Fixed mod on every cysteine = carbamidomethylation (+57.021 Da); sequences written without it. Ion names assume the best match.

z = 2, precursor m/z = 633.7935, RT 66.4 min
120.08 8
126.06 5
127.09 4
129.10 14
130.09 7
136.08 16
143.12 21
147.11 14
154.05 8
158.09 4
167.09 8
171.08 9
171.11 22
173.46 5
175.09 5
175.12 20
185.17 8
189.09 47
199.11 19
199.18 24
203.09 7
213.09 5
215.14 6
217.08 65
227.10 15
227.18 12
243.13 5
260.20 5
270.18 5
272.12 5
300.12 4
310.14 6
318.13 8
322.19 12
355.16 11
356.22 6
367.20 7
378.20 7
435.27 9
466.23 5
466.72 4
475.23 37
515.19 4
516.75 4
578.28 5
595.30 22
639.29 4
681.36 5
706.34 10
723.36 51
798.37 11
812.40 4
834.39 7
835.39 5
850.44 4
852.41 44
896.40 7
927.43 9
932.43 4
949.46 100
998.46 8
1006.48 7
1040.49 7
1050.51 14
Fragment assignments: 175.12 y(1); 322.19 y(2); 435.27 y(3); 595.30 y(4); 723.36 y(5); 852.41 y(6); 949.46 y(7); 475.23 y(7)++; 1050.51 y(8); 217.08 b(2); 318.13 b(3); 158.09 y(1)-NH3; 578.28 y(4)-NH3; 706.34 y(5)-NH3; 834.39 y(6)-H2O; 932.43 y(7)-NH3; 466.23 y(7)-H2O++; 466.72 y(7)-NH3++; 516.75 y(8)-H2O++; 300.12 b(3)-H2O; 189.09 a(2); 171.11 internal TP-CO; 199.11 internal TP; 227.10 internal PE; 355.16 internal PEQ; 515.19 internal PEQC; 120.08 Imm-F
Top candidate: SETPEQCLFR
Confidence in the match: 0.99
Alternatives: -
Error: +1.1 ppm
Explained intensity: 65%
Precursor neutral mass: 1265.572 Da
Residues the ladder does not order: S1-E2

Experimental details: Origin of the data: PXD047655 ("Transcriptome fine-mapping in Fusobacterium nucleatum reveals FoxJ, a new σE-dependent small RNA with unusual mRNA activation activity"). Sampled organism(s): Fusobacterium nucleatum subsp. nucleatum ATCC 23726. Conditions of this sample: strain: ATCC 23726; material: cells; genome: NZ_CP028109.1. Proteins were subjected to digestion with trypsin. Instrument used: Orbitrap Fusion. Fragmentation used: HCD.